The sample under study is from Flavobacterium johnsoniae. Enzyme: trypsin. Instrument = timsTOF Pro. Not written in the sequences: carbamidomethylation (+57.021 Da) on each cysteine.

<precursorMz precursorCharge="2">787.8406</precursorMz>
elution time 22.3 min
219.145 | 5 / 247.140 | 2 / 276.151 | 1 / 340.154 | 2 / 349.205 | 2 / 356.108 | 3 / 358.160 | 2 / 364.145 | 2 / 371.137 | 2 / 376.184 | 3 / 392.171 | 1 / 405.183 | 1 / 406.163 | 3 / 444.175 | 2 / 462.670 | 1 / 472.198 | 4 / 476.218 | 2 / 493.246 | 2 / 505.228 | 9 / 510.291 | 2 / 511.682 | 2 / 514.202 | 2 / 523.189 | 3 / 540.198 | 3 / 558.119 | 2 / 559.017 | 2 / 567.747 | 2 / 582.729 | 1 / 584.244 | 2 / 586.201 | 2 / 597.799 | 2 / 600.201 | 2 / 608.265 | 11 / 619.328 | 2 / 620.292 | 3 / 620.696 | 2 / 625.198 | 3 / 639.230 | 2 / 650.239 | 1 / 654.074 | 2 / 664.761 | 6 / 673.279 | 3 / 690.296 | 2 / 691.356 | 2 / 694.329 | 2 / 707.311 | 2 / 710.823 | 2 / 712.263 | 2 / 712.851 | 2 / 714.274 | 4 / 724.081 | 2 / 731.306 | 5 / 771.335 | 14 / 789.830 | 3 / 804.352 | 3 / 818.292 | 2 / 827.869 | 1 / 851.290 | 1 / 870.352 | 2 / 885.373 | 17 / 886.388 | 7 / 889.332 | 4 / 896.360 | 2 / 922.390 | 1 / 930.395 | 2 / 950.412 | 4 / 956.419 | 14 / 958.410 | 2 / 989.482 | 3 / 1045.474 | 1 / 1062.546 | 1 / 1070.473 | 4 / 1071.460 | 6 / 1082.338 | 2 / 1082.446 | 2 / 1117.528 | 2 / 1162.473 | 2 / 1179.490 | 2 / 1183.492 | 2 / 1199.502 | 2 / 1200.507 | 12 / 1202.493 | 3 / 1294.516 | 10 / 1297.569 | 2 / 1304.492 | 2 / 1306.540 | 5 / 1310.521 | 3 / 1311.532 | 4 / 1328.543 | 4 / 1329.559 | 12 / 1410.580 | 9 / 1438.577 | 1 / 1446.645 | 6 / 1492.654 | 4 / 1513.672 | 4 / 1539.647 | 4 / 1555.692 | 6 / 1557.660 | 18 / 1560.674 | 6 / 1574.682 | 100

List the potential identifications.
FVEENANYDTNMK (99%)

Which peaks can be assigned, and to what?
219.145 = a2 | 247.140 = b2 | 358.160 = int VEE | 376.184 = b3 | 444.175 = int EENA | 476.218 = y4-NH3 | 493.246 = y4 | 505.228 = b4 | 608.265 = y5 | 673.279 = b6-NH3 | 690.296 = b6 | 771.335 = y6 | 804.352 = b7 | 885.373 = y7 | 956.419 = y8 | 1070.473 = y9 | 1082.446 = b9 | 1183.492 = b10 | 1199.502 = y10 | 1310.521 = y11-H2O | 1311.532 = y11-NH3 | 1328.543 = y11 | 1410.580 = b12-H2O | 1574.682 = prec